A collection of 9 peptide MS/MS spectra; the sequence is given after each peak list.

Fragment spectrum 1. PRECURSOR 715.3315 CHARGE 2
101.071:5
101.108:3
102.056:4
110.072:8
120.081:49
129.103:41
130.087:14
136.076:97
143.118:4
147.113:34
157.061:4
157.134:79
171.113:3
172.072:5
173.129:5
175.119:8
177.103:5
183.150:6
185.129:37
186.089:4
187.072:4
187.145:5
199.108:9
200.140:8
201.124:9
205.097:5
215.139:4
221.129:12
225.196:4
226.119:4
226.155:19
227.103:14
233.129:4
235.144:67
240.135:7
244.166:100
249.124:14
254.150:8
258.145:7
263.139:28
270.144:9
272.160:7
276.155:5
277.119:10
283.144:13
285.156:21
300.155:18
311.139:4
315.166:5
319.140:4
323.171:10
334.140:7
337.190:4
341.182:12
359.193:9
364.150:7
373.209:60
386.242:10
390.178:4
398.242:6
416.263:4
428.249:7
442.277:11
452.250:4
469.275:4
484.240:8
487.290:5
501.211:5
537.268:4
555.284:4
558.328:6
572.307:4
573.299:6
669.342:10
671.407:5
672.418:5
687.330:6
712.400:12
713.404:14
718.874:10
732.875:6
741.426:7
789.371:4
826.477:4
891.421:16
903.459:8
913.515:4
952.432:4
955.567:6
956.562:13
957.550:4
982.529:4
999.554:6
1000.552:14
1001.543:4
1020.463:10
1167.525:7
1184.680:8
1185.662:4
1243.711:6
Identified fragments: {"imm. K": 101.108, "imm. E": 102.056, "imm. F": 120.081, "y1-H2O": 129.103, "y1-NH3": 130.087, "imm. Y": 136.076, "y1": 147.113, "a2": 235.144, "y2-H2O": 258.145, "b2": 263.139, "y2": 276.155, "internal GFN": 319.140, "internal FEG": 334.140, "y3": 373.209, "internal GFNA": 390.178, "y4-H2O": 484.240, "y6": 687.330, "y8": 891.421, "y9": 1020.463, "y10": 1167.525}
Candidates:
1. VYFEGFNAEPEK (confident, 99%)
Measured neutral mass: 1428.648 Da | Order not shown by the fragments: V1-Y2, G5-F6, N7-E9

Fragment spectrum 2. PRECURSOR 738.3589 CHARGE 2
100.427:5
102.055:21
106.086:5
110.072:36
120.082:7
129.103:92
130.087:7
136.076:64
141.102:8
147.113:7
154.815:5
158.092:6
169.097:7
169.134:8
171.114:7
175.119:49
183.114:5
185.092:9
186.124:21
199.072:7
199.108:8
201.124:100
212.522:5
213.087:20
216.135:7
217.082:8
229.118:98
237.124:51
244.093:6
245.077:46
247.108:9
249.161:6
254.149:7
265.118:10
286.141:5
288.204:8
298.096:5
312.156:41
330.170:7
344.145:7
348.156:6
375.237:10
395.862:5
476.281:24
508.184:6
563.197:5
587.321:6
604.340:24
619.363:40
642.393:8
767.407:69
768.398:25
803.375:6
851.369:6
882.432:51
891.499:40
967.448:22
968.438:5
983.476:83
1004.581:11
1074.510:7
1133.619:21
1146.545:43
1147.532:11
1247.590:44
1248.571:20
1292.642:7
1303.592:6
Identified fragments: {"imm. E": 102.055, "imm. Y": 136.076, "y1-NH3": 158.092, "y1": 175.119, "internal TD-H2O": 199.072, "a2": 201.124, "internal TD": 217.082, "b2": 229.118, "internal TY-CO": 237.124, "internal TY-H2O": 247.108, "internal TY": 265.118, "y2": 288.204, "b3-H2O": 312.156, "b3": 330.170, "y3": 375.237, "y4": 476.281, "y5-NH3": 587.321, "y5": 604.340, "y6": 767.407, "y7": 882.432, "y8": 983.476, "y9": 1146.545, "y10": 1247.590}
Candidates:
1. VETYTDYQTSLR (fairly confident, 90%)
Measured neutral mass: 1474.703 Da | Order not shown by the fragments: V1-E2

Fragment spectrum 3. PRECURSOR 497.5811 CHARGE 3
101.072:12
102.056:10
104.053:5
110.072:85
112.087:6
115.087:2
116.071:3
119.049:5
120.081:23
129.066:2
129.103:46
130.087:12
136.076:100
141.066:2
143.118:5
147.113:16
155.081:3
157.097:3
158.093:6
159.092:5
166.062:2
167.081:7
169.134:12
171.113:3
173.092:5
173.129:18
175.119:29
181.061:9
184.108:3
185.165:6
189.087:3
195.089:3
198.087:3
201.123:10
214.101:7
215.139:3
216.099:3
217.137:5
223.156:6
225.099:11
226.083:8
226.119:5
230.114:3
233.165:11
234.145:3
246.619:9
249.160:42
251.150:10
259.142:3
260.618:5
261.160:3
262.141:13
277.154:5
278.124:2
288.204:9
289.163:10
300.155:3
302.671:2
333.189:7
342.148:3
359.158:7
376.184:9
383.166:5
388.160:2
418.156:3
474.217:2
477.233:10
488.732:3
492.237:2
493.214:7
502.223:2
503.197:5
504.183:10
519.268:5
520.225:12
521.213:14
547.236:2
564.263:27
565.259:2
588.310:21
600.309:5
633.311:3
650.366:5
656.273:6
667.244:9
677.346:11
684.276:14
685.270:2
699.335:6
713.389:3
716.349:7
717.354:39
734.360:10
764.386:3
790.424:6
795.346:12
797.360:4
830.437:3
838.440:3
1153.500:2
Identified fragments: {"a1": 101.072, "imm. H": 110.072, "y1-H2O": 129.103, "y1-NH3": 130.087, "imm. Y": 136.076, "y1": 147.113, "internal LS-CO": 173.129, "internal ST": 189.087, "internal TN-H2O": 198.087, "internal LS": 201.123, "internal TN": 216.099, "b2-H2O": 225.099, "b2-NH3": 226.083, "y4-H2O++": 230.114, "internal YL-CO": 249.160, "b5-H2O++": 260.618, "y2": 262.141, "internal YL": 277.154, "b6-H2O++": 342.148, "y3-NH3": 359.158, "y3": 376.184, "b4-H2O": 383.166, "internal SHY": 388.160, "internal STND": 418.156, "y4": 477.233, "b5-H2O": 520.225, "b5-NH3": 521.213, "y5-NH3": 547.236, "y5": 564.263, "y6": 677.346, "b6-NH3": 684.276, "y7": 790.424, "b7-NH3": 797.360}
Candidates:
1. QNASHYLLSTNDK (confident, 99%)
Measured neutral mass: 1489.721 Da | Order not shown by the fragments: Q1-Y6

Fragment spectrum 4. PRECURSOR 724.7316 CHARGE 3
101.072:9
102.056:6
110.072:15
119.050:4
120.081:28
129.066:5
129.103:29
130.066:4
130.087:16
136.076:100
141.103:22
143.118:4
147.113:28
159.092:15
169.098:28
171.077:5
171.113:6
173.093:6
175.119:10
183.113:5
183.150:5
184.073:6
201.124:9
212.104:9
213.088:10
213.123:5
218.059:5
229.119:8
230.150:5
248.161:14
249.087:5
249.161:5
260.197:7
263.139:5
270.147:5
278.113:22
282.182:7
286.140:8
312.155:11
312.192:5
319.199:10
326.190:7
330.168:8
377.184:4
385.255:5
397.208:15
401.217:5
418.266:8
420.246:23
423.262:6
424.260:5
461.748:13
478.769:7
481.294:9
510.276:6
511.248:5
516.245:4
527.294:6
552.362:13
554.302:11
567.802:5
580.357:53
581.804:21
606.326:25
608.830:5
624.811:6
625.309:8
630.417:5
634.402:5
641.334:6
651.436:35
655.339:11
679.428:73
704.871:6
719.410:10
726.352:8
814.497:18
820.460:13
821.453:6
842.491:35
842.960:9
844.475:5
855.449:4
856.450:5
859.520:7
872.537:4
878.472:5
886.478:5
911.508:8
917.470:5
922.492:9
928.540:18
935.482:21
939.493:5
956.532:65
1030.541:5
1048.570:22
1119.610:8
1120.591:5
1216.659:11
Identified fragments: {"y1-H2O": 129.103, "y1-NH3": 130.087, "imm. Y": 136.076, "internal PA-CO": 141.103, "internal AV-CO": 143.118, "y1": 147.113, "imm. W": 159.092, "internal PA": 169.098, "internal AV": 171.113, "internal TA": 173.093, "internal LD-CO": 201.124, "internal NP": 212.104, "internal LD": 229.119, "y2-H2O": 230.150, "y2": 248.161, "internal VY": 263.139, "internal YN": 278.113, "internal PAL": 282.182, "internal LDT-H2O": 312.155, "y3": 319.199, "internal LDT": 330.168, "internal VYN": 377.184, "internal PALD": 397.208, "internal TLW": 401.217, "y4": 420.246, "b9++": 478.769, "b5": 481.294, "internal DTLW": 516.245, "b10++": 527.294, "a6": 552.362, "b11-NH3++": 554.302, "b6": 580.357, "y5": 606.326, "y11++": 608.830, "a7": 651.436, "b7": 679.428, "y6": 719.410, "a8": 814.497, "y7": 820.460, "b8": 842.491, "y8-H2O": 917.470, "a9": 928.540, "y8": 935.482, "b9": 956.532, "y9": 1048.570, "y10": 1119.610, "y11": 1216.659}
Candidates:
1. RPAVGVVYNPALDTLWTATK (confident, 99%)
Measured neutral mass: 2171.173 Da | Order not shown by the fragments: R1-G5

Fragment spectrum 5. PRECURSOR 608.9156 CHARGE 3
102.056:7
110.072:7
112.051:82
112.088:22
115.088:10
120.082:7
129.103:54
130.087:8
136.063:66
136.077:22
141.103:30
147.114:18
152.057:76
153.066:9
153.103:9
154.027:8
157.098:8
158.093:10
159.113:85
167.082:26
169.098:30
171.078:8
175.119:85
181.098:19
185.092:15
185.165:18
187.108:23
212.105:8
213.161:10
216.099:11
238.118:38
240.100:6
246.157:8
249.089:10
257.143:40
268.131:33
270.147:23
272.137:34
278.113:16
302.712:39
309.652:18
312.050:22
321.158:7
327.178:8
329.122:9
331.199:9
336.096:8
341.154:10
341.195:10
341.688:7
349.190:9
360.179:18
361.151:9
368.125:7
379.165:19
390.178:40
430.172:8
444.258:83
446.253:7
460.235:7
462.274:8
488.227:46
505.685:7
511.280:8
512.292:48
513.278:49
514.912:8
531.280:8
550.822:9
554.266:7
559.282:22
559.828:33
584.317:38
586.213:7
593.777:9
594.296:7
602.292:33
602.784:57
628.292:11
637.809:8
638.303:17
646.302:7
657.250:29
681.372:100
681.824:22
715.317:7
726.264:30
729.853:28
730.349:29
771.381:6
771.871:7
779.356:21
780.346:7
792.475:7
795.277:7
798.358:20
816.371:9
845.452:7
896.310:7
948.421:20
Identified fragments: {"imm. R-NH3": 112.088, "imm. F": 120.082, "y1-NH3": 158.093, "y1": 175.119, "y2": 246.157, "y5-H3PO4++": 257.143, "internal PTA": 270.147, "b2": 272.137, "b5++": 329.122, "internal PAS[Phospho]": 336.096, "b3-H3PO4": 341.154, "y7-H3PO4++": 341.195, "y7++": 390.178, "y4": 444.258, "b4-H3PO4": 488.227, "y5-H3PO4": 513.278, "y6-H3PO4": 584.317, "b4": 586.213, "b6-H3PO4": 646.302, "b5": 657.250, "y7-H3PO4": 681.372, "b6-H2O": 726.264, "y7": 779.356, "b9-H3PO4": 948.421}
Candidates:
1. RDS[Phospho]FASSTNPAS[Phospho]PTAR (confident, 98%)
Measured neutral mass: 1823.725 Da | Order not shown by the fragments: R1-D2, S3-F4, S6-N9, P10-S12, P13-T14

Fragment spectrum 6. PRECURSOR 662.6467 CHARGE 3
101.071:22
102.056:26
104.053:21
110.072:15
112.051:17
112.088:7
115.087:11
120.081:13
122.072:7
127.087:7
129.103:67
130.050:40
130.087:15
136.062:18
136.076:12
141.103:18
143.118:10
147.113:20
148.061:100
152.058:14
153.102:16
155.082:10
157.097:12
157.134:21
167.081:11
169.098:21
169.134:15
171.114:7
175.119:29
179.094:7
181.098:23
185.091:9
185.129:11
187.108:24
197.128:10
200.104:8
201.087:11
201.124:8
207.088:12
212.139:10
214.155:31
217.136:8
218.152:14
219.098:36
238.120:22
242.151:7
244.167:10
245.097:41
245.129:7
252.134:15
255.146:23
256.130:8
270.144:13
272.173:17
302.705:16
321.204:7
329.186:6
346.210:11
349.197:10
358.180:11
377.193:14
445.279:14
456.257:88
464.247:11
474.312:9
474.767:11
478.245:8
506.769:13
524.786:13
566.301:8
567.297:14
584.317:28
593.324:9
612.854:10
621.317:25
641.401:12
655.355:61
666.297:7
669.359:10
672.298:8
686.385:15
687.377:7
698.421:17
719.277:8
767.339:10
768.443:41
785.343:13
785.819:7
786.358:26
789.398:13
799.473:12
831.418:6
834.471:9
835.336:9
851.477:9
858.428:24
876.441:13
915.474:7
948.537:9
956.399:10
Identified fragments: {"imm. Q": 101.071, "imm. M": 104.053, "imm. H": 110.072, "imm. R-NH3": 112.088, "imm. F": 120.081, "a2": 143.118, "b2-H2O": 153.102, "b2": 171.114, "y1": 175.119, "internal PAS-H2O": 238.120, "y2-NH3": 255.146, "internal PAS": 256.130, "y2": 272.173, "internal PM[Oxidation]I": 358.180, "b4-H3PO4": 377.193, "y4": 456.257, "y9-CH4SO++": 474.767, "y9++": 506.769, "y5-H2O": 566.301, "y5-NH3": 567.297, "y5": 584.317, "b6-H3PO4": 621.317, "y6": 655.355, "b12++": 666.297, "y7": 768.443, "b8-H3PO4": 789.398, "y8-CH4SO": 851.477, "b9-H3PO4": 876.441, "y8": 915.474, "b9-H2O": 956.399}
Candidates:
1. AVS[Phospho]HPFPASPM[Oxidation]IAQPSPR (fairly confident, 90%)
2. AVSHPFPAS[Phospho]PM[Oxidation]IAQPSPR (doubtful, 10%)
The fragments leave the site open.
Measured neutral mass: 1984.918 Da | Order not shown by the fragments: A1-V2, S3-S9, P15-S16

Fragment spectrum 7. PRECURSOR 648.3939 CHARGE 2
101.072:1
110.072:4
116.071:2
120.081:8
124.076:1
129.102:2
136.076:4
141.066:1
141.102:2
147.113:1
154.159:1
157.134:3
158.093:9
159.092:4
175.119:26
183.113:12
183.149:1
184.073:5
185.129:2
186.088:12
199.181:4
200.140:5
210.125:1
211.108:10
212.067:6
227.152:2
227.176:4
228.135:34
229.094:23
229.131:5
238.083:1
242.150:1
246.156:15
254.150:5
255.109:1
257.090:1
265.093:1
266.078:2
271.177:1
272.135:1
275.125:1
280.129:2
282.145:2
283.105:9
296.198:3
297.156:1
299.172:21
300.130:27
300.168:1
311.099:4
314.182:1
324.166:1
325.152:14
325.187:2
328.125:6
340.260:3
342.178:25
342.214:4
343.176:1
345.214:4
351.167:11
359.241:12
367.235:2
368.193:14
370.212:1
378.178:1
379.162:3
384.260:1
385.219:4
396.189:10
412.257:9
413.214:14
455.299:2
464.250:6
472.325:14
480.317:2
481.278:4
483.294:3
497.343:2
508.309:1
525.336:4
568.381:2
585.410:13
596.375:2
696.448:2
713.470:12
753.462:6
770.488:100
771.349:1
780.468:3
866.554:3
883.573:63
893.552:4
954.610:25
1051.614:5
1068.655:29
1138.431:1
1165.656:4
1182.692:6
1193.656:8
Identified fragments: {"imm. Q": 101.072, "internal AL-CO": 157.134, "y1-NH3": 158.093, "y1": 175.119, "internal AL": 185.129, "internal NA": 186.088, "internal LL-CO": 199.181, "a2": 200.140, "b2-H2O": 210.125, "b2-NH3": 211.108, "internal LL": 227.176, "b2": 228.135, "internal NN": 229.094, "y2-NH3": 229.131, "internal QL": 242.150, "y2": 246.156, "internal NAL": 299.172, "internal NNA": 300.130, "a3": 314.182, "b3-H2O": 324.166, "b3-NH3": 325.152, "internal LLL": 340.260, "b3": 342.178, "y3-NH3": 342.214, "y3": 359.241, "internal ALGQ": 370.212, "a4": 385.219, "b4-NH3": 396.189, "internal LGQL": 412.257, "b4": 413.214, "y4-NH3": 455.299, "y4": 472.325, "y5-NH3": 568.381, "y5": 585.410, "y6-NH3": 696.448, "y6": 713.470, "y7-NH3": 753.462, "y7": 770.488, "y8-NH3": 866.554, "y8": 883.573, "y9": 954.610, "y10": 1068.655, "y11": 1182.692}
Candidates:
1. INNALGQLLLAR (confident, 99%)
Measured neutral mass: 1294.773 Da | Order not shown by the fragments: none

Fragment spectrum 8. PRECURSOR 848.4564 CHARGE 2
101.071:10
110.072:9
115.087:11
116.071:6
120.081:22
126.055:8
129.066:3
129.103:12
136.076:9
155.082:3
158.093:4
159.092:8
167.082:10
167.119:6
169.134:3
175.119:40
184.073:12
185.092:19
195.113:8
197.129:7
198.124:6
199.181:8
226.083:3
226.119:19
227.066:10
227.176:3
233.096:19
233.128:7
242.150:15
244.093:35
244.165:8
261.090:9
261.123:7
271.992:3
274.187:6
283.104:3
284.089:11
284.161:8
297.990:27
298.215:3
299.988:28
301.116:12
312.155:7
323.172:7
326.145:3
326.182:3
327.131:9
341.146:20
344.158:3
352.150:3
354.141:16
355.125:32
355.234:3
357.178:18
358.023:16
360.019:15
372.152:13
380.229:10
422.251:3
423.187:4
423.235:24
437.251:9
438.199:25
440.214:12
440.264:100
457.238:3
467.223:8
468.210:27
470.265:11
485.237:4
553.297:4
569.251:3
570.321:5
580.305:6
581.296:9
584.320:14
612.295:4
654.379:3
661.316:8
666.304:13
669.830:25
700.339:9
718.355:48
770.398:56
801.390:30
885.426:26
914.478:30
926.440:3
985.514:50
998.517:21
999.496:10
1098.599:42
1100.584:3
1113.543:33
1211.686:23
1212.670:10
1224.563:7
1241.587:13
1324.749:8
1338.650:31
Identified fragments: {"a1": 101.071, "y1-NH3": 158.093, "y1": 175.119, "b2-H2O": 226.083, "b2-NH3": 227.066, "internal GAL": 242.150, "b2": 244.093, "b3-H2O": 283.104, "b3-NH3": 284.089, "internal ALL": 298.215, "b3": 301.116, "y3-NH3": 326.182, "a4": 344.158, "b4-H2O": 354.141, "b4-NH3": 355.125, "internal GALL": 355.234, "internal DGAL": 357.178, "b4": 372.152, "y4-H2O": 422.251, "y4-NH3": 423.235, "y4": 440.264, "a5": 457.238, "b5-H2O": 467.223, "b5-NH3": 468.210, "b5": 485.237, "b6-H2O": 580.305, "b6-NH3": 581.296, "y12-NH3++": 654.379, "y6": 700.339, "y7": 801.390, "y8": 914.478, "y9": 985.514, "y10": 1098.599, "y11": 1211.686}
Candidates:
1. QDGALLLAITMEPPAR (confident, 99%)
Measured neutral mass: 1694.898 Da | Order not shown by the fragments: Q1-D2, M11-E12, P13-A15

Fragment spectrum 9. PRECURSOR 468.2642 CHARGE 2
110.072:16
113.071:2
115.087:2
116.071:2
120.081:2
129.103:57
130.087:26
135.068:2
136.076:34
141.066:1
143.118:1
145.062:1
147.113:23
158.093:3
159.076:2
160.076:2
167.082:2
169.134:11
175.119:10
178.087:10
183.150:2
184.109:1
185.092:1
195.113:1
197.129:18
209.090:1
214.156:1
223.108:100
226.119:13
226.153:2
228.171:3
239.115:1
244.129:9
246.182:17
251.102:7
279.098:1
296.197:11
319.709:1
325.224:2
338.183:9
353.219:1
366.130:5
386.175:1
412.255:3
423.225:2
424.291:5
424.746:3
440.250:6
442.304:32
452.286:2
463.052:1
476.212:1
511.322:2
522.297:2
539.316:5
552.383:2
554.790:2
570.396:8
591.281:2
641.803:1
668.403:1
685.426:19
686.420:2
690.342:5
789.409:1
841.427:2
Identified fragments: {"y1-H2O": 129.103, "y1-NH3": 130.087, "imm. Y": 136.076, "y1": 147.113, "internal PV-CO": 169.134, "internal PV": 197.129, "a2": 223.108, "internal KP": 226.153, "y2-H2O": 228.171, "internal DK": 244.129, "y2": 246.182, "b2": 251.102, "internal YD": 279.098, "internal PVV": 296.197, "internal KPV": 325.224, "b3": 366.130, "y4-H2O": 424.291, "y7++": 424.746, "internal DKPV": 440.250, "y4": 442.304, "b4-H2O": 476.212, "y5": 570.396, "b5": 591.281, "y6-NH3": 668.403, "y6": 685.426, "b6": 690.342, "b7": 789.409}
Candidates:
1. SYDKPVVK (confident, 99%)
Measured neutral mass: 934.514 Da | Order not shown by the fragments: none

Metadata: organism=Neurospora crassa. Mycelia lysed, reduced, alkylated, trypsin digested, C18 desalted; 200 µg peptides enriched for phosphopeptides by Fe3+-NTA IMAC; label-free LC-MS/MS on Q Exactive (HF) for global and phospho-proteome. The sample was digested using trypsin.